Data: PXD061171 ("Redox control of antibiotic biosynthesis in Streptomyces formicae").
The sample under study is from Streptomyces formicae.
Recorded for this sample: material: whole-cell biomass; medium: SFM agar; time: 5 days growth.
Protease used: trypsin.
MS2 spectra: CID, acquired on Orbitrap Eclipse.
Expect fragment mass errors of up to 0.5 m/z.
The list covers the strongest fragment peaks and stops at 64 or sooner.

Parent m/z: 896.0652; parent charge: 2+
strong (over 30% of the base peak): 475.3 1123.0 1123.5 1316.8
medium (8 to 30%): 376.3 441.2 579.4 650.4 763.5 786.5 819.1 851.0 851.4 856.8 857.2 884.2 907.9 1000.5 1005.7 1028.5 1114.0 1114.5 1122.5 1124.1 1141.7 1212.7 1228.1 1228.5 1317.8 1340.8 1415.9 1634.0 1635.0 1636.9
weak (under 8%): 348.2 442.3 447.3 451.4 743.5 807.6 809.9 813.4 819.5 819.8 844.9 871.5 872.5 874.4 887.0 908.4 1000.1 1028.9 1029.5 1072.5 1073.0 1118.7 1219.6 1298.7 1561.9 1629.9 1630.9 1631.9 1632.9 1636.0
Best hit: (tmtpro)-AVPTILELAQK(tmtpro) (prob. 99%)
Modified residues: a TMTpro tag on the N-terminus and a TMTpro tag on K11 | Formula: C70[13C]14H145N15[15N]4O22 | Monoisotopic mass: 1790.1163 Da | Mass error: -0.2 ppm | Share of listed intensity explained: 51% | Backbone bonds with an ion: 9 of 10 | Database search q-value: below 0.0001 | Taxon: Streptomyces formicae | Stretches of unproven order: L6-E7
Marked peaks:
451.4 → y1
579.4 → y2
650.4 → y3
763.5 → y4
1005.7 → y6
1118.7 → y7
1219.6 → y8
1316.8 → y9
1415.9 → y10
376.3 → b1
475.3 → b2
786.5 → b5
1028.5 → b7
1141.7 → b8
1212.7 → b9
1340.8 → b10
874.4 → y5-H2O
1298.7 → y9-H2O
1123.5 → b8-H2O
348.2 → a1
447.3 → a2
871.5 → a6
887.0 → parent-H2O^2
1317.8 → y9 M+1